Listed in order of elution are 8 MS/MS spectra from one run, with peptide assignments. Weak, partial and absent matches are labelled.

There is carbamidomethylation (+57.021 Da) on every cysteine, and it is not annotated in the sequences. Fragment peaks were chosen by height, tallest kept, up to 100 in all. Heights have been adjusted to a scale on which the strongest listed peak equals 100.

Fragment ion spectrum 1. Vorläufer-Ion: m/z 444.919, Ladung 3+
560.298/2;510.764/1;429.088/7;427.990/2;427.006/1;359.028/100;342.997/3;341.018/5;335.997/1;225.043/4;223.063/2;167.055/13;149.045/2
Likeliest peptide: VLVFLEEGGGRR as its M+1 isotope
Confidence in the match: possible, 60%
Close rivals: another sequence or form [possible, 40%]
Peak labels: y9 2+ = 510.764 | y10 2+ +V = 560.298

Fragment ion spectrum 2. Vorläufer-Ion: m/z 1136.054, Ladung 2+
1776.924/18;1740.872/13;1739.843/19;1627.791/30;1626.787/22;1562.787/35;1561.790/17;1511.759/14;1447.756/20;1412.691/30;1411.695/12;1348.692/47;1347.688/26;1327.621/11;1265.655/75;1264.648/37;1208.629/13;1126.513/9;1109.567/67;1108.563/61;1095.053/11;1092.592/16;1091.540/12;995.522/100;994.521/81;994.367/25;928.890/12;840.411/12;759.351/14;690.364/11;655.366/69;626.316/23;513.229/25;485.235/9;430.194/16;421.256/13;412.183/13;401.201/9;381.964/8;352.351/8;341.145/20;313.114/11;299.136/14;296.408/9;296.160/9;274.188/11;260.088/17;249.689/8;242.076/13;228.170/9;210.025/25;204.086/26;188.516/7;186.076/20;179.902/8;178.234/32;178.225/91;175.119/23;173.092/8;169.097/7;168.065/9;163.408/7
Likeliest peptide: DGSVATLDVM(ox)GVNPNQPHFVR as its M+2 isotope
Confidence in the match: likely, 65%
Close rivals: DGSVATLDVM(ox)GVN(deam)PNQPHFVR as its M+1 isotope [unlikely, 30%]
Peak labels, taking the likeliest candidate: y1 +R = 175.119 | y2 +V = 274.188 | y3 +F = 421.256 | y5 +PH = 655.366 | y8 +PNQ = 994.521 | y9 +N = 1108.563 | y11 +GV = 1264.648 | y12 +M(ox) = 1411.695 | b3 +DGS = 260.088 | b5 +VA = 430.194 | b8 +TLD = 759.351 | y9-NH3 = 1091.540 | y12-CH4SO = 1347.688 | y14-CH4SO = 1561.790 | b3-H2O = 242.076 | b4-H2O = 341.145 | b5-H2O = 412.183 | b6-H2O = 513.229 | b7-H2O = 626.316 | b9-H2O = 840.411 | ATLD internal = 401.201 | y8 iso1 = 995.522 | y9 iso1 = 1109.567 | y11 iso1 = 1265.655 | y12-CH4SO iso1 = 1348.692 | y12 iso1 = 1412.691 | y14-CH4SO iso1 = 1562.787

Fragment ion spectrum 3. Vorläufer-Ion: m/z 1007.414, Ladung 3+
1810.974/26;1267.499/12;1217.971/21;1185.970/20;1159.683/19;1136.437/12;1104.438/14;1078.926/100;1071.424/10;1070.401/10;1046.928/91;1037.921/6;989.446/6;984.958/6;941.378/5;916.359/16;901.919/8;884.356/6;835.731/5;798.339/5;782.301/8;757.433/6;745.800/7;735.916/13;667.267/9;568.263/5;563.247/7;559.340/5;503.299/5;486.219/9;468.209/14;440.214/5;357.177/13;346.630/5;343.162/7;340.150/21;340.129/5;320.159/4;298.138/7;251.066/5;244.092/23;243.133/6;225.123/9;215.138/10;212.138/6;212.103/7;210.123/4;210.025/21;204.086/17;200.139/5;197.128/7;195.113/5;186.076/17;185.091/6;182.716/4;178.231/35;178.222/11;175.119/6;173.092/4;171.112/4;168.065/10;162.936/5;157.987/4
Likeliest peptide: ELDQVYDPNNPEDDMEERYEEM(ox)SR as its M+1 isotope
Confidence in the match: likely, 80%
Close rivals: ELDQVYDPNNPEDDM(ox)EERYEEMSR as its M+1 isotope [unlikely, 10%]
Peak labels, taking the likeliest candidate: y1 +R = 175.119 | y5 = 667.267 | y11 2+ = 745.800 | y14 2+ +PED = 916.359 | y17 2+ +PNN = 1078.926 | y18 2+ +D = 1136.437 | y19 2+ +Y = 1217.971 | y20 2+ +V = 1267.499 | b2 +EL = 243.133 | b4 +DQ = 486.219 | y14-CH4SO 2+ = 884.356 | y17-CH4SO 2+ = 1046.928 | y17-NH3 2+ = 1070.401 | y18-CH4SO 2+ = 1104.438 | y19-CH4SO 2+ = 1185.970 | b2-H2O = 225.123 | b3-H2O = 340.150 | b4-H2O = 468.209 | b5-NH3 = 568.263 | a2 = 215.138 | DQV internal = 343.162 | LDQ internal = 357.177

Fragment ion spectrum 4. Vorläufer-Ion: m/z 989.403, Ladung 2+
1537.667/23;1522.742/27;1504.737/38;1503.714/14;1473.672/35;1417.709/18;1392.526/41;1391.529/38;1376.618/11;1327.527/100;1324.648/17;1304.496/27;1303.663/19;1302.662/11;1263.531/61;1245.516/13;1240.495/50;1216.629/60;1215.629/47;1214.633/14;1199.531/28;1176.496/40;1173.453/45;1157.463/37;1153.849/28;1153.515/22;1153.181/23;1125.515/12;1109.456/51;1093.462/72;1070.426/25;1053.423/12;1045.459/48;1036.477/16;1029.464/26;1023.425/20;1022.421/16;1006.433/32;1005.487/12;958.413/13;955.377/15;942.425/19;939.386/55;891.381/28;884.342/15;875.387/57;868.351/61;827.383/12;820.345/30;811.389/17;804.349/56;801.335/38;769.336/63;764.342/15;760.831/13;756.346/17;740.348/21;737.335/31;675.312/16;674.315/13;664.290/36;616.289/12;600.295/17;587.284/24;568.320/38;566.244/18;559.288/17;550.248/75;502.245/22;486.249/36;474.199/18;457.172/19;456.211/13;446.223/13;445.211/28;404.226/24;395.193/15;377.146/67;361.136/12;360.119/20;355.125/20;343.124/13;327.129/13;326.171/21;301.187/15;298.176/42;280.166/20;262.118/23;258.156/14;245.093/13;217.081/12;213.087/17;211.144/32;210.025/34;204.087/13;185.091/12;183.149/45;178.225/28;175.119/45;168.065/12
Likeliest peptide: FNDPLSMSMAGM(diox)NPMM(ox)R
Confidence in the match: possible, 45%
Close rivals: FNDPLSMSMAGM(diox)NPM(ox)MR [possible, 40%]; another sequence or form [unlikely, 15%]
Peak labels, taking the likeliest candidate: y1 +R = 175.119 | y4 +PMM(ox) = 550.248 | y5 +N = 664.290 | y7 +GM(diox) = 884.342 | y8 +A = 955.377 | y10 +SM = 1173.453 | y11 +M = 1304.496 | y12 +S = 1391.529 | y14 2+ +PL = 801.335 | b2 +FN = 262.118 | b3 +D = 377.146 | b4 +P = 474.199 | b5 +L = 587.284 | b6 +S = 674.315 | b9 +MSM = 1023.425 | y2-CH4SO = 258.156 | y4-CH4SO = 486.249 | y5-CH4SO = 600.295 | y7-CH4SO = 820.345 | y8-CH4SO = 891.381 | y9-CH4SO = 1022.421 | y10-CH4SO = 1109.456 | y11-CH4SO = 1240.495 | y12-CH4SO = 1327.527 | y14-CH4SO = 1537.667 | y14-CH4SO 2+ = 769.336 | b2-NH3 = 245.093 | b3-NH3 = 360.119 | b4-NH3 = 457.172 | a5 = 559.288 | y12 iso1 = 1392.526

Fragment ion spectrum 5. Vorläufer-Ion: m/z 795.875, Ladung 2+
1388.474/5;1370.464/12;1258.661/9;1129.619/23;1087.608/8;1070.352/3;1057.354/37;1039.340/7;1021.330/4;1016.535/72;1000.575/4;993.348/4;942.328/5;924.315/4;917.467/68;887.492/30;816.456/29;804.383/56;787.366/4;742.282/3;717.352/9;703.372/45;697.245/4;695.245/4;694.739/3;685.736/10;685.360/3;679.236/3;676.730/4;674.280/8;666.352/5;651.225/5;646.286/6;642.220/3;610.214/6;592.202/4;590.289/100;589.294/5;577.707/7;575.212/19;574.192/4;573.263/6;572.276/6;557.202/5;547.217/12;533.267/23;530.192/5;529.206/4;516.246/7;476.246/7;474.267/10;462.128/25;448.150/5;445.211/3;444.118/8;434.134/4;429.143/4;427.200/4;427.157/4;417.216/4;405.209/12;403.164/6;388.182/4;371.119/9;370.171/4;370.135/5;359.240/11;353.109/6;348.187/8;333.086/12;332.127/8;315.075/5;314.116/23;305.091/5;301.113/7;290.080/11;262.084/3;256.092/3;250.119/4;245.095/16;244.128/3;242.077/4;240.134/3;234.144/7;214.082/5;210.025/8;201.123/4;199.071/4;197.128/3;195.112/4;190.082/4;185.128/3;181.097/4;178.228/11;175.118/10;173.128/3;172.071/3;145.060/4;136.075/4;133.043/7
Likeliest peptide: N(deam)GCEIVLSQDDAIR
Confidence in the match: confident, 99%
Modified residues: deamidation on N1 | Molecular formula: C64H107N19O26S | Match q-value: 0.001 | Order not shown by the fragments: N1-C3, A12-I13
Peak labels: y1 +R = 175.118 | y3 +AI = 359.240 | y4 +D = 474.267 | y5 +D = 589.294 | y6 +Q = 717.352 | y7 +S = 804.383 | y8 +L = 917.467 | y9 +V = 1016.535 | y10 +I = 1129.619 | y11 +E = 1258.661 | b3 +N(deam)GC = 333.086 | b4 +E = 462.128 | b5 +I = 575.212 | b6 +V = 674.280 | b7 +L = 787.366 | b3-H2O = 315.075 | b4-H2O = 444.118 | b5-H2O = 557.202 | a2 = 145.060 | a3 = 305.091 | a4 = 434.134 | a5 = 547.217 | a6 = 646.286 | CEI internal = 403.164 | immonium C(cam) = 133.043

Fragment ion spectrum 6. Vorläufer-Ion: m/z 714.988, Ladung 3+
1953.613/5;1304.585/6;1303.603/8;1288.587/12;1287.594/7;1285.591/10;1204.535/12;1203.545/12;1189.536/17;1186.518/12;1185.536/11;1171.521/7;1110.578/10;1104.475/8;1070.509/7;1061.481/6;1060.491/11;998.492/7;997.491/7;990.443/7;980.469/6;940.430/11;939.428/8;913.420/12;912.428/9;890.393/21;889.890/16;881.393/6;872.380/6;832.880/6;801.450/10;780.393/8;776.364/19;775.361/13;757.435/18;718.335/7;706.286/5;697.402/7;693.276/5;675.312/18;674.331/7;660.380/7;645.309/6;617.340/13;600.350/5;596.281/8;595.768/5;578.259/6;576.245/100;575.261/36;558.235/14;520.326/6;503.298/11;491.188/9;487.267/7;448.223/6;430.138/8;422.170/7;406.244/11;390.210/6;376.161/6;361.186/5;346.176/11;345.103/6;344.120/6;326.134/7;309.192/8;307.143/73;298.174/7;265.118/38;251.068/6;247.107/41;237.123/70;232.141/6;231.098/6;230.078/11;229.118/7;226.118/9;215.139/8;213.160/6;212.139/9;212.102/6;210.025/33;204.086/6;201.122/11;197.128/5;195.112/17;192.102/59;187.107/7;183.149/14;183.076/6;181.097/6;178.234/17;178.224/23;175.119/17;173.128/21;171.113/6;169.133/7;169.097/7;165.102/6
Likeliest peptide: YTVDN(deam)NFVEFHTVPGN(deam)CK
Confidence in the match: possible, 60%
Close rivals: YTVDNNFVEFHTVPGN(deam)CK as its M+1 isotope [unlikely, 35%]
Peak labels, taking the likeliest candidate: y2 +CK = 307.143 | y3 +N(deam) = 422.170 | y5 +PG = 576.245 | y6 +V = 675.312 | y7 +T = 776.364 | y8 +H = 913.420 | y9 +F = 1060.491 | y10 +E = 1189.536 | y11 +V = 1288.587 | y12 2+ +F = 718.335 | y13 2+ +N = 775.361 | y15 2+ +DN(deam) = 890.393 | y17 2+ +TV = 990.443 | b2 +YT = 265.118 | b14 2+ = 832.880 | y10-H2O = 1171.521 | y15-H2O 2+ = 881.393 | b2-H2O = 247.107 | b3-H2O = 346.176 | a2 = 237.123 | TVP internal = 298.174 | DN(deam)N internal = 345.103 | NFV internal = 361.186 | PGN(deam)C internal = 430.138

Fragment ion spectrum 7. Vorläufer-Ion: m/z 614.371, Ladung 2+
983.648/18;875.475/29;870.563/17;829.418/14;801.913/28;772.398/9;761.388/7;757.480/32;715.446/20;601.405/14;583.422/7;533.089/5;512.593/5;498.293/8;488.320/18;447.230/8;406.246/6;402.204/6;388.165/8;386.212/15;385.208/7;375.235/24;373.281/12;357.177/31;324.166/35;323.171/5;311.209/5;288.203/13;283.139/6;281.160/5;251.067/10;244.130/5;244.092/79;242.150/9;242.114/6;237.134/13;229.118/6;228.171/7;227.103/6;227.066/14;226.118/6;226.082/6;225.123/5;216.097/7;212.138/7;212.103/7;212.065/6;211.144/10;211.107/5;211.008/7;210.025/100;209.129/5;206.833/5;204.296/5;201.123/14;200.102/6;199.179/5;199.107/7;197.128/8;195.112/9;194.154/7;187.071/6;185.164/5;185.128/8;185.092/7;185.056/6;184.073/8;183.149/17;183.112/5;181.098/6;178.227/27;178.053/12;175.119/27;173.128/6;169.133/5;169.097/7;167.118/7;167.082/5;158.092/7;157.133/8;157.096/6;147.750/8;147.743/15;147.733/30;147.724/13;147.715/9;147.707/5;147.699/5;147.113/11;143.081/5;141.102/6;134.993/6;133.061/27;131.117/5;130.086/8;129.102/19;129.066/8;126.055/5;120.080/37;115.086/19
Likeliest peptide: DQLISSPILIK as its M+1 isotope
Confidence in the match: confident, 99%
Modified residues: none | Molecular formula: C56H99N13O17 | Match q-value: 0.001 | Order not shown by the fragments: D1-Q2, P7-I8
Peak labels: y1 +K = 147.113 | y3 +LI = 373.281 | y5 +PI = 583.422 | y7 +SS = 757.480 | y8 +I = 870.563 | y9 +L = 983.648 | b2 +DQ = 244.092 | b3 +L = 357.177 | y1-H2O = 129.102 | y1-NH3 = 130.086 | b2-H2O = 226.082 | b2-NH3 = 227.066 | a2 = 216.097

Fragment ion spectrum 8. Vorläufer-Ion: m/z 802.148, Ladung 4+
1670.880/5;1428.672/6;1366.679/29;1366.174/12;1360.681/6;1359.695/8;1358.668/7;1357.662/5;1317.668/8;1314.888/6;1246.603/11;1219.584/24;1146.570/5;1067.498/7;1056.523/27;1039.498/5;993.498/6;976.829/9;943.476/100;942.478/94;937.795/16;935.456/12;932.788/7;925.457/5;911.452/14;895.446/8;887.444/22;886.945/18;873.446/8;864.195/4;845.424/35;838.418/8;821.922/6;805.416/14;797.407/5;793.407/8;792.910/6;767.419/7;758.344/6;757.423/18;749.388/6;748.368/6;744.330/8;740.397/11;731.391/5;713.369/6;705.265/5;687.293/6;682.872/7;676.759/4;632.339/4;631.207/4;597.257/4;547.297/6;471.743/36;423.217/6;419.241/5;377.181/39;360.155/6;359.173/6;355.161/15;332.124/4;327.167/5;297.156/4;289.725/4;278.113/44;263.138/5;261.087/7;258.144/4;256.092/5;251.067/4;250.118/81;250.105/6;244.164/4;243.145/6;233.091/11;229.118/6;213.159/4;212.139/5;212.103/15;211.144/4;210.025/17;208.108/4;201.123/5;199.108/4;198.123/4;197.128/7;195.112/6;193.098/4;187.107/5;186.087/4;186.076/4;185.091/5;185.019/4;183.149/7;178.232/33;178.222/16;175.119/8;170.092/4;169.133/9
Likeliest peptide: NYVPPSFQRPLKGQQNMYNPPSNQPFR as its M+1 isotope
Confidence in the match: probable, 90%
Modified residues: none | Molecular formula: C144H214N42O40S | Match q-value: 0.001 | Order not shown by the fragments: N1-Y2, P5-M17, S22-N23, P25-F26
Peak labels: y1 +R = 175.119 | y3 +PF = 419.241 | y4 +Q = 547.297 | y6 +SN = 748.368 | y7 +P = 845.424 | y7 2+ = 423.217 | y8 +P = 942.478 | y8 2+ = 471.743 | y9 +N = 1056.523 | y10 +Y = 1219.584 | y23 2+ = 1366.174 | y24 3+ +P = 943.476 | b2 +NY = 278.113 | b3 +V = 377.181 | b17 2+ = 993.498 | y8-NH3 = 925.457 | y9-NH3 = 1039.498 | y23-NH3 2+ = 1357.662 | b2-NH3 = 261.087 | b3-H2O = 359.173 | b3-NH3 = 360.155 | a2 = 250.118 | VP-CO internal = 169.133 | PL-CO internal = 183.149 | PS internal = 185.091 | GQ internal = 186.087 | PP internal = 195.112 | VP internal = 197.128 | PL internal = 211.144 | NP internal = 212.103 | YV internal = 263.138 | PPSFQR internal = 713.369 | y23 2+ iso1 = 1366.679

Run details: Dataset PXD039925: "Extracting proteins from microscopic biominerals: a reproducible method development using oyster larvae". Source species: Magallana hongkongensis. Larval shell proteins resuspended in 8 M urea, reduced with TCEP, alkylated with iodoacetamide, quenched with DTT, trypsin digested, C18 desalted; nanoLC (Ultimate 3000) with Orbitrap Fusion Lumos MS/MS. Sample details: material: larval shell; time: larva. Protease used: trypsin. The measurements used Orbitrap Fusion Lumos as the mass spectrometer and HCD for fragmentation.